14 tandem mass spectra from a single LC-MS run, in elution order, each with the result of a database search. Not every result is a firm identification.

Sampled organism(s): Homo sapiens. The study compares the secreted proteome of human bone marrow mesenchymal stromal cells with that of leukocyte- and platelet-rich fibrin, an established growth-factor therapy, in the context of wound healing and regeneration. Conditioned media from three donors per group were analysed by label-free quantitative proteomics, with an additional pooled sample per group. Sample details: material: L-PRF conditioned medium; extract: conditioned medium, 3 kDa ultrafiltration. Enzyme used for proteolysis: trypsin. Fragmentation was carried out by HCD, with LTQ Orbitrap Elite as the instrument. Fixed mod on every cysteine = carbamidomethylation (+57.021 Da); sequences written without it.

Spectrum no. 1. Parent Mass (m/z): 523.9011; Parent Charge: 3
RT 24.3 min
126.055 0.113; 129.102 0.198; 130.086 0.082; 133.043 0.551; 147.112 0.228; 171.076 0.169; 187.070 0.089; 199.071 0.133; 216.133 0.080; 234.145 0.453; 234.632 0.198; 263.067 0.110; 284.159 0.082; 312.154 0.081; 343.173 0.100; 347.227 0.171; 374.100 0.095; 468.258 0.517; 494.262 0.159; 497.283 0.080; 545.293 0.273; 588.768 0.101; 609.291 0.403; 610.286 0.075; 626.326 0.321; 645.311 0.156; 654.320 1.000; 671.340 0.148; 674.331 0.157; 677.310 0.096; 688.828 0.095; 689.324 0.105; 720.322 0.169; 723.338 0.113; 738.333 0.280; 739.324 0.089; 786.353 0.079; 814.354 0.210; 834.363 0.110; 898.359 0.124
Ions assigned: y1 at 147.112 | y2 at 234.145 | y3 at 347.227 | y4 at 494.262 | y5 at 609.291 | y6 at 738.333 | y7 at 898.359 | y11++ at 677.310 | y1-H2O at 129.102 | y1-NH3 at 130.086 | y2-H2O at 216.133 | y5-CH4SO at 545.293 | y6-CH4SO at 674.331 | y6-H2O at 720.322 | y7-CH4SO at 834.363 | y11-CH4SO++ at 645.311 | b2-H2O at 199.071 | b3-H2O at 312.154 | b4-H2O at 468.258 | b4-H2O++ at 234.632 | b6-H2O at 654.320 | b7-H2O at 814.354 | GE internal at 187.070 | DM[Oxidation] internal at 263.067 | RGE internal at 343.173 | imm(C(cam)) at 133.043
Interpretation: ESLRGECEDM[Oxidation]LSK
Chance of being right: 0.99
Modifications: oxidation on M10; Elemental formula: C61H104N18O26S2; Share of listed intensity explained: 79%; Bond coverage: 8 of 12; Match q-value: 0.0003; From protein: Multimerin-1 (MMRN1, Q13201); Organism: Homo sapiens

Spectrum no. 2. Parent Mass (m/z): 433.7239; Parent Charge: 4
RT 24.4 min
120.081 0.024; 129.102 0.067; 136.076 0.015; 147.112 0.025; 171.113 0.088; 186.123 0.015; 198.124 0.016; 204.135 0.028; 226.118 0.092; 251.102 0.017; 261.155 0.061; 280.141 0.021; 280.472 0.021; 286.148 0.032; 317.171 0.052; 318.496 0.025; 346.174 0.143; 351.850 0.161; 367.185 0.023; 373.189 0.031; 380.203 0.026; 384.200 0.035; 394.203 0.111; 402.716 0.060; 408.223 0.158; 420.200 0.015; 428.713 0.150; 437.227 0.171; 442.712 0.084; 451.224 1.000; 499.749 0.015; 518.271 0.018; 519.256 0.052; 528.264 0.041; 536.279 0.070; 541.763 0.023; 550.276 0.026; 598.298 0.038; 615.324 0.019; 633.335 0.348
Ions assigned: y1 at 147.112 | y2 at 204.135 | y3 at 261.155 | y4 at 408.223 | y5 at 536.279 | y6 at 633.335 | y6++ at 317.171 | b6++ at 394.203 | b7++ at 451.224 | b8++ at 499.749 | b9++ at 550.276 | b9+++ at 367.185 | y1-H2O at 129.102 | y2-H2O at 186.123 | y5-NH3 at 519.256 | b7-NH3++ at 442.712 | b9-NH3++ at 541.763 | PQ-CO internal at 198.124 | PQ internal at 226.118 | PQF internal at 373.189 | imm(F) at 120.081
Interpretation: RSRLCNNPTPQFGGK
Chance of being right: 0.99
Modifications: only the fixed ones; Elemental formula: C72H118N26O22S; Share of listed intensity explained: 68%; Bond coverage: 9 of 14; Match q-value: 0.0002; From protein: Thrombospondin-1 (THBS1, P07996); Organism: Homo sapiens

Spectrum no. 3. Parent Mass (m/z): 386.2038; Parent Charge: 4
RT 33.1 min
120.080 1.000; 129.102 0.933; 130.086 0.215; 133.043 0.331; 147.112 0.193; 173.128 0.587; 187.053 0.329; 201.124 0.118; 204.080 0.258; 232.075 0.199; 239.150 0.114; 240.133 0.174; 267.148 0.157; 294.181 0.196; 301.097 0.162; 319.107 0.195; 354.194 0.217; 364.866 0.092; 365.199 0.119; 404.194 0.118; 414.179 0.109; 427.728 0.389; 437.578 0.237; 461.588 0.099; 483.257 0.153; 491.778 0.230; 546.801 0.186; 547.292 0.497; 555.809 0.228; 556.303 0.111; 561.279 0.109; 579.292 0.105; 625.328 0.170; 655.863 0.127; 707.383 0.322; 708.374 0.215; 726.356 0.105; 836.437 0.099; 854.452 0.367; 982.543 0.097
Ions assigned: y1 at 147.112 | y2 at 294.181 | y6 at 707.383 | y6++ at 354.194 | y7 at 854.452 | y7++ at 427.728 | y8 at 982.543 | y8++ at 491.778 | y9++ at 555.809 | y11++ at 655.863 | y11+++ at 437.578 | b2 at 232.075 | b3 at 319.107 | y1-H2O at 129.102 | y1-NH3 at 130.086 | y7-H2O at 836.437 | y8-NH3++ at 483.257 | y9-H2O++ at 546.801 | y9-NH3++ at 547.292 | b3-H2O at 301.097 | b4-H2O at 414.179 | a1 at 133.043 | a2 at 204.080 | SL-CO internal at 173.128 | SL internal at 201.124 | imm(F) at 120.080
Interpretation: CASLQKFGERAFK
Chance of being right: 0.99
Modifications: only the fixed ones; Elemental formula: C68H108N20O19S; Share of listed intensity explained: 79%; Bond coverage: 8 of 12; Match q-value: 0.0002; From protein: Albumin (ALB, P02768); Organism: Homo sapiens

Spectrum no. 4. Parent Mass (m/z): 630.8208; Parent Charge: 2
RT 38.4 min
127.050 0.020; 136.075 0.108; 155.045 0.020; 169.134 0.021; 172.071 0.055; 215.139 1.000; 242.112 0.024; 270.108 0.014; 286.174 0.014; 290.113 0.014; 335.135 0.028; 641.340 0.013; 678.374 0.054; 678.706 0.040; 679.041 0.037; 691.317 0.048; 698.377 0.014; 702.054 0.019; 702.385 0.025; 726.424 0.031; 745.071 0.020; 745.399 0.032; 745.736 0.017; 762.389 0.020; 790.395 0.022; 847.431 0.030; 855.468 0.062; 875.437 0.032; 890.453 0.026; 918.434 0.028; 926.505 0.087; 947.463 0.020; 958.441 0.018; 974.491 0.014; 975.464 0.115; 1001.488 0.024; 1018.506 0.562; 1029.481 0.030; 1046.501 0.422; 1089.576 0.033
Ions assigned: no ion series assigned
Interpretation: no confident match

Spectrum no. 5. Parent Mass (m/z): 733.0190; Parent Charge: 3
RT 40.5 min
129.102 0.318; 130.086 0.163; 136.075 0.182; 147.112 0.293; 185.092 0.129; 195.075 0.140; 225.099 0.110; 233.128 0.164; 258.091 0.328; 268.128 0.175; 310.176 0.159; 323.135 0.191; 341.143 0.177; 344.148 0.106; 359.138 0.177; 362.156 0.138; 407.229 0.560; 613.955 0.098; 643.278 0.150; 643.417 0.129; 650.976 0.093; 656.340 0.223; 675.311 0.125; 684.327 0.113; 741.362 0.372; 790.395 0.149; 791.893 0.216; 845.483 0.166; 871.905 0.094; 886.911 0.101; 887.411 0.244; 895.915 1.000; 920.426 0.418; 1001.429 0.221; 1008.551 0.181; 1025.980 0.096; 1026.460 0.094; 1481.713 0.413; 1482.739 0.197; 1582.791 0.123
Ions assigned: no ion series assigned
Interpretation: no peptide assigned

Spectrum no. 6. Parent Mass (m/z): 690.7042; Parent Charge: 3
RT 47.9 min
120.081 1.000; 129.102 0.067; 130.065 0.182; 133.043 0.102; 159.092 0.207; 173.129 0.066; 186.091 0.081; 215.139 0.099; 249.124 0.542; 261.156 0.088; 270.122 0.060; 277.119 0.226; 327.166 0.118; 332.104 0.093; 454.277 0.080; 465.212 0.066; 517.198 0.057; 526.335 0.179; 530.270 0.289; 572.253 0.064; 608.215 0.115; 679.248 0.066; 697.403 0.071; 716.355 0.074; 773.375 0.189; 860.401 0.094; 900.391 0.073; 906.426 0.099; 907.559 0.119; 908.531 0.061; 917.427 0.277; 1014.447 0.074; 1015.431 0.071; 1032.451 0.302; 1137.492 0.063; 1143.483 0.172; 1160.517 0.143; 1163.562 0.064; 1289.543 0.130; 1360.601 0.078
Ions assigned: y5 at 526.335 | y7 at 697.403 | y9++ at 454.277 | b8 at 906.426 | b11 at 1163.562 | y1-H2O at 129.102 | a2 at 173.129 | imm(F) at 120.081 | imm(C(cam)) at 133.043
Interpretation: SLGRFCGQLGSPLGNPPGKK
Chance of being right: 0.60

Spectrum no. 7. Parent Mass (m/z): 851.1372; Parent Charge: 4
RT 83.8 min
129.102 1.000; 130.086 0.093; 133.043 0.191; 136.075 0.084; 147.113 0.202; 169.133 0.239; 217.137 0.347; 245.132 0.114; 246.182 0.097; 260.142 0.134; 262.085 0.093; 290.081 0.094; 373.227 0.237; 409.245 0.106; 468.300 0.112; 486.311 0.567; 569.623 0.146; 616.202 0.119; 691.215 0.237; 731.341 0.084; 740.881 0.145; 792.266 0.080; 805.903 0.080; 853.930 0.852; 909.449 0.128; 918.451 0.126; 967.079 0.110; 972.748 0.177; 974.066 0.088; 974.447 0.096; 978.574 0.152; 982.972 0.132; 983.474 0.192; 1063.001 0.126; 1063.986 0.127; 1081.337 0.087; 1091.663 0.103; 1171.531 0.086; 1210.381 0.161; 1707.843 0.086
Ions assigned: y1 at 147.113 | y2 at 246.182 | y3 at 409.245 | y8 at 978.574 | y9 at 1091.663 | y12++ at 740.881 | y14++ at 853.930 | y14+++ at 569.623 | y15++ at 918.451 | y16++ at 982.972 | y24+++ at 972.748 | b2 at 245.132 | b3 at 373.227 | b4 at 486.311 | y1-H2O at 129.102 | y1-NH3 at 130.086 | y15-H2O++ at 909.449 | b4-H2O at 468.300 | a2 at 217.137 | MK internal at 260.142 | TC internal at 262.085 | CE internal at 290.081 | PECND internal at 616.202 | PGTCCD internal at 691.215 | imm(C(cam)) at 133.043 | imm(Y) at 136.075 | y16++ isotope at 983.474
Interpretation: IMKIPGTCCDTCEEPECNDITARLQYVK
Chance of being right: 0.90
Modifications: only the fixed ones; Elemental formula: C140H229N39O49S5; Share of listed intensity explained: 81%; Bond coverage: 12 of 27; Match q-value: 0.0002; From protein: von Willebrand factor (VWF, P04275); Organism: Homo sapiens

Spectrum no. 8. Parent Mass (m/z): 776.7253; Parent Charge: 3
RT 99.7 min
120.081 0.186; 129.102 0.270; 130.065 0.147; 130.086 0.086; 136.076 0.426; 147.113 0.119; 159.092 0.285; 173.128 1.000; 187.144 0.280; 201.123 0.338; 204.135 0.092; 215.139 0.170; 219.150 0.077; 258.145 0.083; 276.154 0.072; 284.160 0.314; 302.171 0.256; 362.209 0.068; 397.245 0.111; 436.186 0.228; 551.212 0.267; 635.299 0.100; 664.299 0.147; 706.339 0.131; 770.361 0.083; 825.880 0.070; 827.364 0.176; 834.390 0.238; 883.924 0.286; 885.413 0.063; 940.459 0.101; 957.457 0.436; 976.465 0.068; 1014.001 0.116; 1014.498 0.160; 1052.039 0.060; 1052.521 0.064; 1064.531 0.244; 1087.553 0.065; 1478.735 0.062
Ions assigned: y1 at 147.113 | y2 at 276.154 | y3 at 436.186 | y4 at 551.212 | y5 at 664.299 | y6 at 827.364 | y12++ at 770.361 | y13++ at 834.390 | y14++ at 883.924 | y15++ at 957.457 | y16++ at 1014.001 | y17++ at 1064.531 | b2 at 201.123 | b3 at 302.171 | y1-H2O at 129.102 | y1-NH3 at 130.086 | y2-H2O at 258.145 | y13-NH3++ at 825.880 | b3-H2O at 284.160 | b4-H2O at 397.245 | a2 at 173.128 | IT-CO internal at 187.144 | IT internal at 215.139 | TLF internal at 362.209 | imm(F) at 120.081 | imm(Y) at 136.076 | y16++ isotope at 1014.498
Interpretation: SITLFVQEDRAQLYIDCEK
Chance of being right: 0.99
Modifications: only the fixed ones; Elemental formula: C102H162N26O34S; Share of listed intensity explained: 83%; Bond coverage: 12 of 18; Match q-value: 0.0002; From protein: Thrombospondin-1 (THBS1, P07996); Organism: Homo sapiens

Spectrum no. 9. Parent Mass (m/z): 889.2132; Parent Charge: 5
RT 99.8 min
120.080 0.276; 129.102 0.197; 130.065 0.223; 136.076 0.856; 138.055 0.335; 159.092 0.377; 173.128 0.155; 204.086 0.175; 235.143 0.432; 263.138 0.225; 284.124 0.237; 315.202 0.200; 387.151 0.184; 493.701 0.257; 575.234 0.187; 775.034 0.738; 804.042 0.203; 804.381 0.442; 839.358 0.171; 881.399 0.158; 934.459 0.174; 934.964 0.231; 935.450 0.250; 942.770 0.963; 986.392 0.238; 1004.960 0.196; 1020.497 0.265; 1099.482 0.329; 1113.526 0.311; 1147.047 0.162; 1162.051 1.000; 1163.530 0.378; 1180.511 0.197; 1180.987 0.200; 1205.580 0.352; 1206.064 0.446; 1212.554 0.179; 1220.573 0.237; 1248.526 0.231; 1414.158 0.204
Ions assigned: y3 at 315.202 | y16++ at 934.459 | y18++ at 1020.497 | y20++ at 1113.526 | y21++ at 1162.051 | y21+++ at 775.034 | y22++ at 1205.580 | y22+++ at 804.042 | b2 at 263.138 | b10 at 1248.526 | y1-H2O at 129.102 | a2 at 235.143 | PGE internal at 284.124 | EEQ internal at 387.151 | imm(Y) at 136.076 | y22+++ isotope at 804.381 | y16++ isotope at 934.964
Interpretation: VYPGEQYTYM[Oxidation]LLATEEQSPGEGDGNCVTRIYHSHIDAPK
Chance of being right: 0.55

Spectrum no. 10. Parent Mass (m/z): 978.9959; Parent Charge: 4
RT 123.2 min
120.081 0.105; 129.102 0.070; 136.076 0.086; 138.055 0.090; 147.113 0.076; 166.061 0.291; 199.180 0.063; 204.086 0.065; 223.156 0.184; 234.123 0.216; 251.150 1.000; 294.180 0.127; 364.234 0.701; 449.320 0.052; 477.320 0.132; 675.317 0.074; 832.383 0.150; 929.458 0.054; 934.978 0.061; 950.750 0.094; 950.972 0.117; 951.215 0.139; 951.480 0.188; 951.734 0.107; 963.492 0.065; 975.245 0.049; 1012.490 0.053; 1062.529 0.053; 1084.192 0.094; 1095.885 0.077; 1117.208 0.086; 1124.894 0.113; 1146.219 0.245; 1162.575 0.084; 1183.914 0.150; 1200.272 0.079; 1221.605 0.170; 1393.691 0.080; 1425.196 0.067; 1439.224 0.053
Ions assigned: y1 at 147.113 | y2 at 294.180 | y5 at 675.317 | y14++ at 832.383 | y29+++ at 1117.208 | y30+++ at 1146.219 | y31+++ at 1183.914 | y32+++ at 1221.605 | b2 at 251.150 | b3 at 364.234 | b4 at 477.320 | y1-H2O at 129.102 | a2 at 223.156 | a4 at 449.320 | imm(F) at 120.081 | imm(Y) at 136.076
Interpretation: IHLISTQSAIPYALRVELEDWNGRTSTADYAM[Oxidation]FK
Chance of being right: 0.90
Modifications: oxidation on M32; Elemental formula: C175H270N46O54S; Share of listed intensity explained: 59%; Bond coverage: 8 of 33; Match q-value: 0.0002; From protein: Fibrinogen gamma chain (FGG, P02679); Organism: Homo sapiens

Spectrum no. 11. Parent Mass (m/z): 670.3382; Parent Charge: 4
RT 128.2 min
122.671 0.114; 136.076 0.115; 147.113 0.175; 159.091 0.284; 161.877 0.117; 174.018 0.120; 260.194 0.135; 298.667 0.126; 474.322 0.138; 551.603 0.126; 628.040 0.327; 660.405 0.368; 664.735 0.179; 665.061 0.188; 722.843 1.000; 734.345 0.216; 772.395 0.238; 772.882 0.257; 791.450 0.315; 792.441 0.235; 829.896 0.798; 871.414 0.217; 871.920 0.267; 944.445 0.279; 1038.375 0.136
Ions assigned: y1 at 147.113 | y2 at 260.194 | y4 at 474.322 | y5 at 660.405 | y6 at 791.450 | b6 at 734.345 | b11++ at 722.843 | b12++ at 772.395 | b13++ at 829.896 | b15++ at 944.445 | b14-H2O++ at 871.414 | b14-NH3++ at 871.920 | imm(Y) at 136.076 | imm(W) at 159.091
Interpretation: YRLADDLYRYDVDTQMWTILK
Chance of being right: 0.90
Modifications: none; Elemental formula: C122H184N30O36S; Share of listed intensity explained: 70%; Bond coverage: 9 of 20; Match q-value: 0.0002; From protein: Attractin (ATRN, O75882); Organism: Homo sapiens

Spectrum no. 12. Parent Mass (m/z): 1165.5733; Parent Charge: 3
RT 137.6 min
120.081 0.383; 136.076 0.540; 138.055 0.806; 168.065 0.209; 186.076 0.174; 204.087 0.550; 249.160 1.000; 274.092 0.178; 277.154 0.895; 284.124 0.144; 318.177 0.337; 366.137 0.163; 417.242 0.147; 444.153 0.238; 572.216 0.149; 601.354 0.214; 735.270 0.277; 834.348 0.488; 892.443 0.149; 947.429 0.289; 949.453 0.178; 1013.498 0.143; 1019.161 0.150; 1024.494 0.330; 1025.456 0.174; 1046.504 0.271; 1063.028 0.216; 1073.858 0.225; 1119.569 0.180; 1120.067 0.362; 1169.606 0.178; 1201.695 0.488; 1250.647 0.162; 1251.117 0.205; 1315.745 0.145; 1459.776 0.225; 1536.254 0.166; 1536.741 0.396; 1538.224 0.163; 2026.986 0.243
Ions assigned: y3 at 318.177 | y4 at 417.242 | y11 at 1201.695 | y11++ at 601.354 | y12 at 1315.745 | y14 at 1459.776 | y17++ at 949.453 | y18++ at 1013.498 | y19++ at 1063.028 | y20++ at 1119.569 | y22++ at 1250.647 | y27++ at 1536.254 | y27+++ at 1024.494 | b2 at 277.154 | a2 at 249.160 | PGE internal at 284.124 | PGEC internal at 444.153 | PGECQ internal at 572.216 | imm(F) at 120.081 | imm(Y) at 136.076 | y20++ isotope at 1120.067
Interpretation: YLFPGECQYVLVQDYCGSNPGTFRILVGNK
Chance of being right: 0.90
Modifications: only the fixed ones; Elemental formula: C158H236N40O46S2; Share of listed intensity explained: 56%; Bond coverage: 12 of 29; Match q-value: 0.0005; From protein: von Willebrand factor (VWF, P04275); Organism: Homo sapiens

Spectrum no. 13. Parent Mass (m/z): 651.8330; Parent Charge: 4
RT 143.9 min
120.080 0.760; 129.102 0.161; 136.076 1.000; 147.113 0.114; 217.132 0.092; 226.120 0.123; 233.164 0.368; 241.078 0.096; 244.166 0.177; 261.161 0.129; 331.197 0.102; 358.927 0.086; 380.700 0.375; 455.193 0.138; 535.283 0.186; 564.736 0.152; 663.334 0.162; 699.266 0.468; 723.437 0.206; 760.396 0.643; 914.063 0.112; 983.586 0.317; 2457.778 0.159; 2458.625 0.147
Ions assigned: y1 at 147.113 | y2 at 244.166 | y3 at 331.197 | y5 at 535.283 | y6 at 663.334 | y7 at 760.396 | y7++ at 380.700 | b2 at 261.161 | b9 at 983.586 | y1-H2O at 129.102 | a2 at 233.164 | PQ internal at 226.120 | PPME internal at 455.193 | PPMEED internal at 699.266 | imm(F) at 120.080 | imm(Y) at 136.076
Interpretation: LFGPDLKLVPPMEEDYPQFGSPK
Chance of being right: 0.90
Modifications: none; Elemental formula: C122H182N26O35S; Share of listed intensity explained: 83%; Bond coverage: 8 of 22; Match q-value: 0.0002; From protein: Alpha-2-antiplasmin (SERPINF2, P08697); Organism: Homo sapiens

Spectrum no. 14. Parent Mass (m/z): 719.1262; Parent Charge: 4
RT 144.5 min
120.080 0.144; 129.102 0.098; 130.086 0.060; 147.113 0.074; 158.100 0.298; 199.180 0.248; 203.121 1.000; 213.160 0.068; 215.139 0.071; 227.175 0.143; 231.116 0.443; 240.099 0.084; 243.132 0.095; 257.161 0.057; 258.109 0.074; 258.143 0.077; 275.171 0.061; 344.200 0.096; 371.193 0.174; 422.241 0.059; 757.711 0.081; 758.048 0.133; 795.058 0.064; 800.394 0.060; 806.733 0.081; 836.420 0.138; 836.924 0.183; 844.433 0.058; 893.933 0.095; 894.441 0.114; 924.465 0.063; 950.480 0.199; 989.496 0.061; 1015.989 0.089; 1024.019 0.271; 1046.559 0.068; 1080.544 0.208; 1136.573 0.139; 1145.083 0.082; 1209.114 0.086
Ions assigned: y1 at 147.113 | y2 at 275.171 | y3 at 422.241 | y14++ at 836.420 | y15++ at 893.933 | y16++ at 950.480 | y17++ at 1024.019 | y18++ at 1080.544 | y20++ at 1209.114 | b2 at 231.116 | b3 at 344.200 | y1-H2O at 129.102 | y1-NH3 at 130.086 | y2-H2O at 257.161 | y2-NH3 at 258.143 | a2 at 203.121 | LL-CO internal at 199.180 | VL internal at 213.160 | LE-CO internal at 215.139 | LL internal at 227.175 | EQ-H2O internal at 240.099 | LE internal at 243.132 | EQ internal at 258.109 | LEQ internal at 371.193 | imm(F) at 120.080 | y14++ isotope at 836.924 | y15++ isotope at 894.441
Interpretation: MVLLEQLFLDHNALRGIDQNMFQK
Chance of being right: 0.90
Modifications: none; Elemental formula: C128H205N35O36S2; Share of listed intensity explained: 78%; Bond coverage: 11 of 23; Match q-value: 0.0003; From protein: Platelet glycoprotein V (GP5, P40197); Organism: Homo sapiens